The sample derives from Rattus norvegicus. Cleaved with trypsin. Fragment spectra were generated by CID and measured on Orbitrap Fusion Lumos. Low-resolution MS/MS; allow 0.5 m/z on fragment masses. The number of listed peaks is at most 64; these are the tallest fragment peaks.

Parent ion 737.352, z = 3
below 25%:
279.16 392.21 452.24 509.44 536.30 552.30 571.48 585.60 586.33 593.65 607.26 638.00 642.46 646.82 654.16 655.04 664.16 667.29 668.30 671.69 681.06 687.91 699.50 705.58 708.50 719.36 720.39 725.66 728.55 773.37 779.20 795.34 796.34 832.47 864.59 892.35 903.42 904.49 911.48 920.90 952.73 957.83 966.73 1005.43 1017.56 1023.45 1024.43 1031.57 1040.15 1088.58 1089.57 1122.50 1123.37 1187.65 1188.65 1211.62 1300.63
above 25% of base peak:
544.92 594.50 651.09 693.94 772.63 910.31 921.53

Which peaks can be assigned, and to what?
279.16 -> y2 +M[+15.9949]L; 392.21 -> y3 +I; 552.30 -> y4 +C[+57.0215]; 667.29 -> y5 +D; 795.34 -> y7 +GA; 910.31 -> y8 +D; 1023.45 -> y9 +L; 1122.50 -> y10 +V; 832.47 -> b6; 903.42 -> b7 +A; 1017.56 -> b8 +N; 509.44 -> b8^2+; 1088.58 -> b9 +A; 544.92 -> b9^2+; 1187.65 -> b10 +V; 594.50 -> b10^2+; 1300.63 -> b11 +L; 651.09 -> b11^2+; 708.50 -> b12^2+ +D; 772.63 -> b14^2+ +GA; 966.73 -> b17^2+ +DC[+57.0215]I; 1040.15 -> b18^2+ +M[+15.9949]; 892.35 -> y8-18; 1005.43 -> y9-18; 668.30 -> y5 iso1; 796.34 -> y7 iso1; 904.49 -> b7 iso1; 911.48 -> y8 iso1; 1024.43 -> y9 iso1; 1089.57 -> b9 iso1; 1123.37 -> y10 iso1; 1188.65 -> b10 iso1

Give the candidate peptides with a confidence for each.
[+229.1629]-AETSDVANAVLDGADC[+57.0215]IM[+15.9949]L
Chance of being right: 99%

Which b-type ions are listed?
b6, b7, b8, b9, b10, b11, b12, b14, b17 and b18.